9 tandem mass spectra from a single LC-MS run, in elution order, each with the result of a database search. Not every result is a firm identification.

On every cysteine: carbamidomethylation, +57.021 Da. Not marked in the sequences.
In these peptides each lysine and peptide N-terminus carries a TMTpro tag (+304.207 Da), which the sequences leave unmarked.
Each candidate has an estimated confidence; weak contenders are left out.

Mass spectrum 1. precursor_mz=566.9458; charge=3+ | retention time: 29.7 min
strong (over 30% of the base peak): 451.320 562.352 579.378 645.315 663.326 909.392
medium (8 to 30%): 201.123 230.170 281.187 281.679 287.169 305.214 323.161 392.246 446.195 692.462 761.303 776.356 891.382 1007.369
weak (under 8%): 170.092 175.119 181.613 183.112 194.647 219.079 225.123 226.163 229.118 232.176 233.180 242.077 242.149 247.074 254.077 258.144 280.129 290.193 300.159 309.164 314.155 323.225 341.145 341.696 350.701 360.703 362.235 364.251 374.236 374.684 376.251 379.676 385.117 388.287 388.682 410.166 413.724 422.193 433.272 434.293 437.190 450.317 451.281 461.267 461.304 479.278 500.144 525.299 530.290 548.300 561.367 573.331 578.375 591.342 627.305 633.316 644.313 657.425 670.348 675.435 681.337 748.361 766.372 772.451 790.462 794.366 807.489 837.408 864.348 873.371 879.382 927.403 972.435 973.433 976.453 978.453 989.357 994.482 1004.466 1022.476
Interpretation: SSS[+79.9663]DMDLQK
Probability correct: 95%
Elemental formula: C55[13C]14H118N13[15N]4O27PS
Monoisotopic mass: 1697.8192 Da
Peak identities: 201.123 = int. DL-CO, 219.079 = int. DM-CO, 226.163 = y1++, 229.118 = int. DL, 242.149 = int. LQ, 247.074 = int. DM, 281.679 = y2-NH3++, 290.193 = y2++, 305.214 = cleaved tag, 364.251 = a1, 392.246 = b1, 434.293 = y1-NH3, 451.281 = a2, 451.320 = y1, 461.267 = b2-H2O, 479.278 = b2, 548.300 = b3-H3PO4, 561.367 = y2-H2O, 562.352 = y2-NH3, 579.378 = y2, 663.326 = b4-H3PO4, 675.435 = y3-NH3, 692.462 = y3, 761.303 = b4, 790.462 = y4-NH3, 794.366 = b5-H3PO4, 807.489 = y4, 909.392 = b6-H3PO4, 989.357 = b6-H2O, 1007.369 = b6, 1022.476 = b7-H3PO4

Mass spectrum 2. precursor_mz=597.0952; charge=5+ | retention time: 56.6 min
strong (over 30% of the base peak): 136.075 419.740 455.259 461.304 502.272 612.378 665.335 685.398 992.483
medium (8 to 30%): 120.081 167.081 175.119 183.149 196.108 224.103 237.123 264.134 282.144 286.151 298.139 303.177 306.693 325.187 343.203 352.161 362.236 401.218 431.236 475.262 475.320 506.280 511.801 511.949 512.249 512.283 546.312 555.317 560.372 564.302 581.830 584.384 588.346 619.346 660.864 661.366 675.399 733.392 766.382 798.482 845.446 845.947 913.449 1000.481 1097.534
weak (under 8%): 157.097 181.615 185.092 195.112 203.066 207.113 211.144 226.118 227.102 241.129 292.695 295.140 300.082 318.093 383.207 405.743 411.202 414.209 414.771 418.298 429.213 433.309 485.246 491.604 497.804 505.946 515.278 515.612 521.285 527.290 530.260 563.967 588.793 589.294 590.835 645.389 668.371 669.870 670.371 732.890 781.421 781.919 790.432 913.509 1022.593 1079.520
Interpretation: LGHPEALSAGTGS[+79.9663]PQPPSFTYAQQR
Probability correct: 85%
Alternative assignments: LGHPEALSAGT[+79.9663]GSPQPPSFTYAQQR (10%)
The peaks do not settle the modification site.
Elemental formula: C122[13C]7H199N34[15N]2O43P
Monoisotopic mass: 2980.4405 Da
Peak identities for the first candidate: 120.081 = Imm-F, 136.075 = Imm-Y, 157.097 = int. PS-CO, 167.081 = int. PS-H2O, 175.119 = y1, 185.092 = int. PS, 195.112 = int. PP, 226.118 = int. PQ, 227.102 = int. PE, 264.134 = int. PPS-H2O, 282.144 = int. PPS, 286.151 = y2-NH3, 298.139 = int. PEA, 303.177 = y2, 306.693 = b3++, 414.209 = y3-NH3, 418.298 = b1, 419.740 = b5++, 429.213 = int. PPSF, 431.236 = y3, 455.259 = b6++, 475.320 = b2, 485.246 = y4-NH3, 502.272 = y4, 511.801 = b7++, 530.260 = int. PPSFT, 546.312 = b8-H2O++, 555.317 = b8++, 581.830 = b9-H2O++, 584.384 = a3, 588.793 = y10-H2O++, 589.294 = y10-H2O++ isotope, 590.835 = b9++, 612.378 = b3, 619.346 = b10++, 660.864 = b11-H2O++, 661.366 = b11-H2O++ isotope, 665.335 = y5, 669.870 = b11++, 670.371 = b11++ isotope, 732.890 = b13-H3PO4++, 733.392 = b13-H3PO4++ isotope, 766.382 = y6, 781.421 = b14-H3PO4++, 781.919 = b14-H3PO4++ isotope, 845.446 = b15-H3PO4++, 845.947 = b15-H3PO4++ isotope, 913.449 = y7, 1000.481 = y8, 1022.593 = b7, 1079.520 = y9-H2O, 1097.534 = y9

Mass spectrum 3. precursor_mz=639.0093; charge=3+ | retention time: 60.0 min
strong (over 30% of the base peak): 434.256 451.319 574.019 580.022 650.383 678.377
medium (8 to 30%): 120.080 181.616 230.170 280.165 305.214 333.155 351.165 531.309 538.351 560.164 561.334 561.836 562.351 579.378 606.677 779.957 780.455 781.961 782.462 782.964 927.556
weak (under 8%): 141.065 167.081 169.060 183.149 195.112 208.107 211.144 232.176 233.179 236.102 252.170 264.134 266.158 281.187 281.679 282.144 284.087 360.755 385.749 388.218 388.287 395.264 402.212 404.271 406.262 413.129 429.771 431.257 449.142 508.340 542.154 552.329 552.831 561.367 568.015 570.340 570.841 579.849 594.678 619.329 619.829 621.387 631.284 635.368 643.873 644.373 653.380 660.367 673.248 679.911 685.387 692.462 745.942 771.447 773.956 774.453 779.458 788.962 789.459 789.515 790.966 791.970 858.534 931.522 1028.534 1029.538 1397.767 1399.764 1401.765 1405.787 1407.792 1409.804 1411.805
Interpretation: EPFPPSS[+79.9663]PLQK
Probability correct: 98%
Elemental formula: C73[13C]14H138N15[15N]4O26P
Monoisotopic mass: 1914.0149 Da
Peak identities: 120.080 = Imm-F, 183.149 = int. PL-CO, 195.112 = int. PP, 211.144 = int. PL, 264.134 = int. PPS-H2O, 281.679 = y2-NH3++, 282.144 = int. PPS, 305.214 = cleaved tag, 395.264 = y4++, 406.262 = a1, 429.771 = y5-H3PO4++, 434.256 = b1, 449.142 = int. PPSS[+79.9663], 451.319 = y1, 531.309 = b2, 561.367 = y2-H2O, 562.351 = y2-NH3, 570.340 = y8-H3PO4++, 579.378 = y2, 619.329 = y8++, 619.829 = y8++ isotope, 643.873 = y9-H3PO4++, 650.383 = a3, 660.367 = b3-H2O, 678.377 = b3, 692.462 = y3, 789.515 = y4, 858.534 = y5-H3PO4, 1028.534 = b7-H3PO4

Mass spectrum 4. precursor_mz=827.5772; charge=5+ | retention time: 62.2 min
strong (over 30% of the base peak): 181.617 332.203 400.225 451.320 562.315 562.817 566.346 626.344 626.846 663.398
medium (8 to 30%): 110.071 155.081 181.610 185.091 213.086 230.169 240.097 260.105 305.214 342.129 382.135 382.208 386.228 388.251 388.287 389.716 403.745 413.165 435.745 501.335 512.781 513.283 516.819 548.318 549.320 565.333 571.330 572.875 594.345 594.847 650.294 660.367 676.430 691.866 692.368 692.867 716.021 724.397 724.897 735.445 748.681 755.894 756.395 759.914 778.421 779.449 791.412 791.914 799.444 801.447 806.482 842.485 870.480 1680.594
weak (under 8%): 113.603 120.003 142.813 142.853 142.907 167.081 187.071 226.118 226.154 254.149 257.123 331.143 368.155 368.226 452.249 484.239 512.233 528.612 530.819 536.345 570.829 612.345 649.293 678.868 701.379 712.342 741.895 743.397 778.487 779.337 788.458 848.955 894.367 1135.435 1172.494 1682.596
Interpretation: M[+15.9949]LPHAPGVQMQAIPEDAVHEDS[+79.9663]GDEDGEDPDK
Probability correct: 90%
Elemental formula: C158[13C]14H268N41[15N]4O66PS2
Monoisotopic mass: 4132.8528 Da
Peak identities: 110.071 = Imm-H, 155.081 = int. PG, 185.091 = int. DP-CO, 187.071 = int. DA, 213.086 = int. DP, 226.118 = int. APG, 254.149 = int. PGV, 260.105 = int. QM, 305.214 = cleaved tag, 331.143 = int. MQA, 332.203 = y3++, 342.129 = int. PED, 382.135 = int. HED, 382.208 = int. PGVQ, 389.716 = y4++, 400.225 = b4++, 413.165 = int. PEDA, 435.745 = b5++, 451.320 = y1, 452.249 = b1, 501.335 = b2-CH4SO, 512.233 = int. PEDAV, 512.781 = b7++, 513.283 = b7++ isotope, 549.320 = y2-NH3, 562.315 = b8++, 562.817 = b8++ isotope, 565.333 = b2, 566.346 = y2, 626.344 = b9++, 649.293 = int. PEDAVH, 663.398 = y3, 691.866 = b10++, 692.368 = b10++ isotope, 692.867 = b10++ 2nd isotope, 735.445 = b4-CH4SO, 755.894 = b11++, 756.395 = b11++ isotope, 778.421 = y4, 791.412 = b12++, 799.444 = b4, 806.482 = b5-CH4SO, 842.485 = a5, 870.480 = b5

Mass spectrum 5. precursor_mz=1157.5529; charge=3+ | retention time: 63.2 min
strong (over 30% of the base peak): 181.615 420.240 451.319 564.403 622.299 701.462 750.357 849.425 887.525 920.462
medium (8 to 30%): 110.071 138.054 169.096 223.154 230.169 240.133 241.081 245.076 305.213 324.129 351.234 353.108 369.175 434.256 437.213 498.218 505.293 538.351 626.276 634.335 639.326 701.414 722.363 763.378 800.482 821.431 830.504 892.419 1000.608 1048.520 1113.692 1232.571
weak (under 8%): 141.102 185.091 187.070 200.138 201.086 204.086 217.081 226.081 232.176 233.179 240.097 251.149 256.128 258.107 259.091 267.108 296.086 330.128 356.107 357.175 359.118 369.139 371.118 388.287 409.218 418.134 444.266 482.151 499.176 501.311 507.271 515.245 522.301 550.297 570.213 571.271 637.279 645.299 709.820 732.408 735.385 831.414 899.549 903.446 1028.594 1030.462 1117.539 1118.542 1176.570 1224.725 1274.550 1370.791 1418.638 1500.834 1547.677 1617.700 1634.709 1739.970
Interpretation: DSDQVAQS[+79.9663]DGEESPAAEEQLLGEHIK
Probability correct: 98%
Elemental formula: C130[13C]14H231N34[15N]4O58P
Monoisotopic mass: 3469.6383 Da
Peak identities: 110.071 = Imm-H, 141.102 = int. PA-CO, 169.096 = int. PA, 185.091 = int. SP, 187.070 = int. GE, 201.086 = int. AE, 217.081 = int. ES, 223.154 = int. HI-CO, 240.097 = int. EQ-H2O, 240.133 = int. PAA, 241.081 = int. EE-H2O, 251.149 = int. HI, 256.128 = int. SPA, 258.107 = int. EQ, 259.091 = int. EE, 267.108 = int. EH, 305.213 = cleaved tag, 324.129 = int. GEH, 330.128 = int. AEE, 351.234 = y3++, 369.175 = int. PAAE, 420.240 = b1, 437.213 = int. LGEH, 444.266 = y5++, 451.319 = y1, 498.218 = int. PAAEE, 507.271 = b2, 564.403 = y2, 622.299 = b3, 626.276 = int. PAAEEQ, 701.462 = y3, 722.363 = a4, 750.357 = b4, 821.431 = a5, 830.504 = y4, 831.414 = b5-H2O, 849.425 = b5, 887.525 = y5, 920.462 = b6, 1000.608 = y6, 1048.520 = b7, 1113.692 = y7, 1117.539 = b8-H3PO4, 1118.542 = b8-H3PO4 isotope, 1224.725 = y8-NH3, 1232.571 = b9-H3PO4, 1370.791 = y9, 1418.638 = b11-H3PO4, 1547.677 = b12-H3PO4, 1634.709 = b13-H3PO4

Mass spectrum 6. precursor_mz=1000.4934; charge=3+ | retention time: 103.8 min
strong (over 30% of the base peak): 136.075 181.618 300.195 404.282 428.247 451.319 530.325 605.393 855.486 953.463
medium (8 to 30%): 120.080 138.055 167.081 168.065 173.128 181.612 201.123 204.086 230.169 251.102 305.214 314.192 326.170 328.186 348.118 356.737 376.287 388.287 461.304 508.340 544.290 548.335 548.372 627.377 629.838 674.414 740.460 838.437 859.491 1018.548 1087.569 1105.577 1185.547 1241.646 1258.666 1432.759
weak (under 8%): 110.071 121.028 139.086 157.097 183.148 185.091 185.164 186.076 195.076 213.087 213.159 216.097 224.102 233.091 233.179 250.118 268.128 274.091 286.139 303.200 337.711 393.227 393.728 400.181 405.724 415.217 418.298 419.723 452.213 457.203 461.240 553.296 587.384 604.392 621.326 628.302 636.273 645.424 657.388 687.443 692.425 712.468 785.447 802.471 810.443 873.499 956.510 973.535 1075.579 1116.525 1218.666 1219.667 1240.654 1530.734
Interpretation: VGS[+79.9663]PLDYSLVDLPSTNGQS[+79.9663]PGK
Probability correct: 98%
Elemental formula: C113[13C]14H207N27[15N]4O47P2
Monoisotopic mass: 2998.4587 Da
Peak identities: 136.075 = Imm-Y, 157.097 = int. PS-CO, 167.081 = int. PS-H2O, 173.128 = int. SL-CO, 185.091 = int. PS, 185.164 = int. LV-CO, 201.123 = int. SL, 213.159 = int. LV, 216.097 = int. TN, 233.091 = int. YS-H2O, 251.102 = int. YS, 268.128 = int. PST-H2O, 286.139 = int. PST, 303.200 = y3++, 305.214 = cleaved tag, 326.170 = int. PLD, 328.186 = int. LVD, 337.711 = y4-H3PO4++, 376.287 = a1, 400.181 = int. PSTN, 404.282 = b1, 415.217 = int. SLVD, 451.319 = y1, 457.203 = int. PSTNG, 461.304 = b2, 508.340 = y2, 530.325 = b3-H3PO4, 587.384 = y3-H2O, 605.393 = y3, 627.377 = b4-H3PO4, 628.302 = b3, 629.838 = y10-H3PO4++, 674.414 = y4-H3PO4, 740.460 = b5-H3PO4, 802.471 = y5-H3PO4, 810.443 = a5, 838.437 = b5, 855.486 = b6-H3PO4, 859.491 = y6-H3PO4, 953.463 = b6, 973.535 = y7-H3PO4, 1018.548 = b7-H3PO4, 1105.577 = b8-H3PO4, 1116.525 = b7, 1185.547 = b8-H2O, 1218.666 = b9-H3PO4, 1219.667 = b9-H3PO4 isotope, 1258.666 = y10-H3PO4, 1432.759 = b11-H3PO4, 1530.734 = b11

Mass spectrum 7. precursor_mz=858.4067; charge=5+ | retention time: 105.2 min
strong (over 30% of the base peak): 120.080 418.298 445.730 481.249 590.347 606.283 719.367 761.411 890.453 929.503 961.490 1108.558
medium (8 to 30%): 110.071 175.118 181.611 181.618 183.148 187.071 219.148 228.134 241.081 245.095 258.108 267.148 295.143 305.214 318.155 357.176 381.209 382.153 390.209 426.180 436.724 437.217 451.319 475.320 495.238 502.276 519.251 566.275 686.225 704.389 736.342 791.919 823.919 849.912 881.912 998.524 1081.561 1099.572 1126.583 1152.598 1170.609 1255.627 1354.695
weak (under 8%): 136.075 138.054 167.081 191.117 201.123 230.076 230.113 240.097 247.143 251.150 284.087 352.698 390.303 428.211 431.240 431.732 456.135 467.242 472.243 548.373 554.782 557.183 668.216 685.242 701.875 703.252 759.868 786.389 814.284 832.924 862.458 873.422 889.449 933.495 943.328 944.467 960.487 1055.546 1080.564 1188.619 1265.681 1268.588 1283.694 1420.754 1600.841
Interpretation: LGDNGEAFFVQETDNDQEVIPM[+15.9949]HLATS[+79.9663]PILSEGASR
Probability correct: 98%
Elemental formula: C175[13C]7H285N46[15N]2O67PS
Monoisotopic mass: 4287.0004 Da
Peak identities: 110.071 = Imm-H, 120.080 = Imm-F, 175.118 = y1, 187.071 = int. GE, 201.123 = int. LS, 219.148 = int. FV-CO, 228.134 = int. VQ, 230.076 = int. DN, 230.113 = int. QE-CO, 240.097 = int. QE-H2O, 245.095 = int. PM[+15.9949], 247.143 = int. FV, 251.150 = int. HL, 258.108 = int. QE, 267.148 = int. FF-CO, 295.143 = int. FF, 305.214 = cleaved tag, 357.176 = int. VQE, 382.153 = int. PM[+15.9949]H, 390.209 = y4, 390.303 = a1, 418.298 = b1, 475.320 = b2, 495.238 = int. IPM[+15.9949]H, 519.251 = y5, 566.275 = int. PM[+15.9949]HLA, 590.347 = b3, 606.283 = y6, 704.389 = b4, 719.367 = y7, 759.868 = y14++, 761.411 = b5, 832.924 = y16-H3PO4++, 849.912 = y16-CH4SO++, 862.458 = a6, 873.422 = b6-NH3, 881.912 = y16++, 890.453 = b6, 929.503 = y9, 933.495 = a7, 944.467 = b7-NH3, 961.490 = b7, 998.524 = y10-H3PO4, 1080.564 = a8, 1099.572 = y11-H3PO4, 1108.558 = b8, 1170.609 = y12-H3PO4, 1255.627 = b9, 1268.588 = y12, 1283.694 = y13-H3PO4, 1354.695 = b10, 1420.754 = y14-H3PO4

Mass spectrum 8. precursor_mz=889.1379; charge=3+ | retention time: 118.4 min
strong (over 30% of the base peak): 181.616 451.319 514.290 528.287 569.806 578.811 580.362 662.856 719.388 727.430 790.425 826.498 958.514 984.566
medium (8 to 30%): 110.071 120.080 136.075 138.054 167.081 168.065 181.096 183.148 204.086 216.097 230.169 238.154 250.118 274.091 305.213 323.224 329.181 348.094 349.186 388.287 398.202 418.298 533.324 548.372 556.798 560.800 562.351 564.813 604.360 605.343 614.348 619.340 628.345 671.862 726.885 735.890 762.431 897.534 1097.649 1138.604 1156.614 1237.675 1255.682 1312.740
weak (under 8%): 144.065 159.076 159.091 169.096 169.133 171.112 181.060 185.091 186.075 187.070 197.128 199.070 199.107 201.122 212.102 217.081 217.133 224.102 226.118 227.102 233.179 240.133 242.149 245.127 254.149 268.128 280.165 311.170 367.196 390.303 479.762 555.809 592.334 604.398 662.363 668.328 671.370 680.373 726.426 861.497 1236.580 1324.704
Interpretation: LDADAVS[+79.9663]PTVSQLSAVFEK
Probability correct: 99%
Elemental formula: C103[13C]14H192N23[15N]4O40P
Monoisotopic mass: 2664.3909 Da
Peak identities: 120.080 = Imm-F, 159.076 = int. SA, 171.112 = int. AV, 181.096 = int. PT-H2O, 187.070 = int. DA, 199.107 = int. PT, 201.122 = int. TV, 216.097 = int. SQ, 242.149 = int. QL, 305.213 = cleaved tag, 311.170 = int. SQL-H2O, 329.181 = int. SQL, 390.303 = a1, 418.298 = b1, 451.319 = y1, 533.324 = b2, 562.351 = y2-H2O, 580.362 = y2, 604.360 = b3, 719.388 = b4, 727.430 = y3, 762.431 = a5, 790.425 = b5, 826.498 = y4, 897.534 = y5, 958.514 = b7-H3PO4, 984.566 = y6, 1097.649 = y7, 1156.614 = b9-H3PO4, 1236.580 = b9-H2O, 1255.682 = b10-H3PO4, 1312.740 = y9

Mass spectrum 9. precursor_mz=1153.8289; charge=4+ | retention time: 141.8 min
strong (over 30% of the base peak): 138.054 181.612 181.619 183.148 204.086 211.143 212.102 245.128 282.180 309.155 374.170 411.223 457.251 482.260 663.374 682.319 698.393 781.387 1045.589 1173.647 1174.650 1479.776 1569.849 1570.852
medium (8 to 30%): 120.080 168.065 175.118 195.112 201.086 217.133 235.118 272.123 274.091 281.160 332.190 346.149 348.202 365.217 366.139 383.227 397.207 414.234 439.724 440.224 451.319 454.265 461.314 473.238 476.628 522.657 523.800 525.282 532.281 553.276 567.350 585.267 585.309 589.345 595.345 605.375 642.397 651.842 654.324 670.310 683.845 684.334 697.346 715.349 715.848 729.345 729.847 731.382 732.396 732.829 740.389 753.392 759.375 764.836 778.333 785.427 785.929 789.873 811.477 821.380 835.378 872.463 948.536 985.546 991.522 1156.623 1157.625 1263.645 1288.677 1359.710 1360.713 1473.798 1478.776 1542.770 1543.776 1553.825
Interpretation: RSDSM[+15.9949]T[+79.9663]FLGCIPPNPFEVPLAEAIPLADQPHLLQPNAR
Probability correct: 80%
Alternative assignments: RSDS[+79.9663]M[+15.9949]TFLGCIPPNPFEVPLAEAIPLADQPHLLQPNAR (10%)
The peaks do not settle the modification site.
Peak identities for the first candidate: 120.080 = Imm-F, 175.118 = y1, 272.123 = int. AEA, 282.180 = int. PLA, 309.155 = int. PPN, 332.190 = b3++, 348.202 = int. PHL, 374.170 = int. PFE, 397.207 = int. PLAD, 411.223 = int. PLAE, 440.224 = y4-NH3, 457.251 = y4, 461.314 = b1, 473.238 = int. PFEV, 482.260 = int. PLAEA, 553.276 = int. PPNPF, 585.267 = int. PNPFE, 585.309 = y5, 589.345 = int. PHLLQ, 595.345 = int. PLAEAI, 663.374 = b3, 682.319 = int. PPNPFE, 684.334 = int. PNPFEV, 698.393 = y6, 729.345 = b10-H3PO4++, 729.847 = b10-H3PO4++ isotope, 732.396 = b4-H2O, 778.333 = b10++, 785.427 = y14++, 785.929 = y14++ isotope, 811.477 = y7, 948.536 = y8, 1045.589 = y9, 1156.623 = y10-NH3, 1157.625 = y10-NH3 isotope, 1173.647 = y10, 1174.650 = y10 isotope, 1288.677 = y11, 1359.710 = y12, 1360.713 = y12 isotope, 1569.849 = y14, 1570.852 = y14 isotope

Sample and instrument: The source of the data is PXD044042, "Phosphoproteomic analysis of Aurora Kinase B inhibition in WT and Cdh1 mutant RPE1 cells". Sample from Homo sapiens. The study asks how inhibition of Aurora kinase B with barasertib changes protein phosphorylation in wild-type and Cdh1 mutant RPE1 cells. Conditions were multiplexed with TMT16 labelling, and phosphopeptides were enriched and analysed; both runs hold the pooled labelled mix. Sample details: strain: RPE1; material: cells; tmt mix: wild type and Cdh1 mutant, barasertib and untreated. The digestion used trypsin. The mass spectrometer used was Orbitrap Eclipse, with HCD as the fragmentation method.